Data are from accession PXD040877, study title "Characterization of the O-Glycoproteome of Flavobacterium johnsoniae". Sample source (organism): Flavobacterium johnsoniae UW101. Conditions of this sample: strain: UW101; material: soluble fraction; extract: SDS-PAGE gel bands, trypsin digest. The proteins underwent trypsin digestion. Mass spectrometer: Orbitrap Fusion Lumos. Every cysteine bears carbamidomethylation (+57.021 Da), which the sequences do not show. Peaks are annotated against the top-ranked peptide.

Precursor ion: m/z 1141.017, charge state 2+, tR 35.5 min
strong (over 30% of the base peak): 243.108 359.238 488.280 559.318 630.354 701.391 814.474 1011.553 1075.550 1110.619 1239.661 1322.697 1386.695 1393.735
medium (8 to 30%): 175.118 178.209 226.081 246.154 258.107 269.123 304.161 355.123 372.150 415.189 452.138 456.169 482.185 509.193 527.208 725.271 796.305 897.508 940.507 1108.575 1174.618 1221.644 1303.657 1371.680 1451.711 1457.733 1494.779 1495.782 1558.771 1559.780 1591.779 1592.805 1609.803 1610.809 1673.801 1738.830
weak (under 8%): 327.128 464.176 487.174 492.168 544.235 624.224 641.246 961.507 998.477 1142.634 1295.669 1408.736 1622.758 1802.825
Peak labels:
| m/z | ion |
|---|---|
| 701.391 | y7 |
| 1011.553 | y10-CH4SO |
| 1239.661 | y12-CH4SO |
| 630.354 | y6 |
| 1110.619 | y11-CH4SO |
| 1386.695 | y13-CH4SO |
| 1075.550 | y10 |
| 559.318 | y5 |
| 814.474 | y8 |
| 488.280 | y4 |
| 359.238 | y3 |
| 897.508 | y9-CH4SO |
| 175.118 | y1 |
| 1457.733 | y14-CH4SO |
| 246.154 | y2 |
| 1303.657 | y12 |
| 1174.618 | y11 |
| 1673.801 | y16-CH4SO |
| 372.150 | NQE internal |
| 1559.780 | y15-CH4SO 13C |
| 1558.771 | y15-CH4SO |
| 269.123 | b3-H2O |
| 527.208 | b5-NH3 |
| 415.189 | b4 |
| 487.174 | NQED internal |
| 961.507 | y9 |
| 641.246 | b6-H2O |
| 544.235 | b5 |
Sequences that fit: {"ATNQEDTAM[+15.9949]EVNM[+15.9949]IAAAEIAR": "99%"}
Intensity explained: 64%
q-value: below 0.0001
Protein: Ribonuclease, Rne/Rng family (Fjoh_1532, A5FJP9)
Position in protein: 363-383